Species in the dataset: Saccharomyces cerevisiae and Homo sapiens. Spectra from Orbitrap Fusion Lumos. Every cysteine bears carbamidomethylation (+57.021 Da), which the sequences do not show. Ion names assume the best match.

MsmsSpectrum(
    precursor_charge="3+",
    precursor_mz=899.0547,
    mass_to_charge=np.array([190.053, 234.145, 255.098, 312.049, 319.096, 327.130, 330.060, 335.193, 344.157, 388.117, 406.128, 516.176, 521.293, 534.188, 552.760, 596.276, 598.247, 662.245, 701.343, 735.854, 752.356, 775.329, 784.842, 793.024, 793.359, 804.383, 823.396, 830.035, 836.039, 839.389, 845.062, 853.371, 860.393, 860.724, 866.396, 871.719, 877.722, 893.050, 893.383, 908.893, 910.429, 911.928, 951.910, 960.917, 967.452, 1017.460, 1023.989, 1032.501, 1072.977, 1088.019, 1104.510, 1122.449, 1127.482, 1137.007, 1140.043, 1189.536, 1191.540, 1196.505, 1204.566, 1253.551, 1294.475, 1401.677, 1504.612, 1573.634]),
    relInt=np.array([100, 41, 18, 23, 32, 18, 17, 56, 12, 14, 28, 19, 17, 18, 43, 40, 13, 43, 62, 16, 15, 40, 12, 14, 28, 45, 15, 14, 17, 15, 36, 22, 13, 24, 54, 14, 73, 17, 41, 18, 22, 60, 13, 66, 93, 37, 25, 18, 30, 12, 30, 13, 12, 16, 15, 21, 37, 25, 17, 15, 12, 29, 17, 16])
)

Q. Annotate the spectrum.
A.
| m/z | ion |
|---|---|
| 190.053 | b1 |
| 234.145 | y2 |
| 255.098 | b2-CH4SO |
| 319.096 | b2 |
| 335.193 | y3 |
| 344.157 | int(SQQ) |
| 388.117 | b3-H2O |
| 406.128 | b3 |
| 516.176 | b4-H2O |
| 521.293 | y5 |
| 534.188 | b4 |
| 552.760 | y11^2 |
| 596.276 | y12^2 |
| 598.247 | b5-CH4SO |
| 662.245 | b5 |
| 701.343 | y14^2 |
| 735.854 | y15-H3PO4^2 |
| 752.356 | y7 |
| 775.329 | b6 |
| 784.842 | y15^2 |
| 793.024 | y22^3 |
| 793.359 | y22^3+i |
| 804.383 | y16-H3PO4^2 |
| 823.396 | y8 |
| 836.039 | y23^3 |
| 853.371 | y16^2 |
| 866.396 | prec-H3PO4^3 |
| 877.722 | prec-CH4SO^3 |
| 893.050 | prec-H2O^3 |
| 893.383 | prec-H2O^3+i |
| 908.893 | y17-NH3^2 |
| 910.429 | y9 |
| 911.928 | y18-H3PO4^2 |
| 951.910 | y18-H2O^2 |
| 960.917 | y18^2 |
| 967.452 | y10 |
| 1017.460 | y19^2 |
| 1032.501 | y20-H3PO4^2 |
| 1072.977 | y20-NH3^2 |
| 1104.510 | y11 |
| 1122.449 | b20-H2O^2 |
| 1127.482 | b9 |
| 1137.007 | y21-NH3^2 |
| 1140.043 | y22-H3PO4^2 |
| 1191.540 | y12 |
| 1196.505 | b10-H3PO4 |
| 1204.566 | y23-H3PO4^2 |
| 1253.551 | y23^2 |
| 1294.475 | b10 |
| 1401.677 | y14 |
| 1504.612 | b12 |
| 1573.634 | b13-H2O |

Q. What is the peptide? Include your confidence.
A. (ac)-M(ox)ESQQLSQHS(ph)PISHGSACASVTSK
Estimated confidence: very high, 99%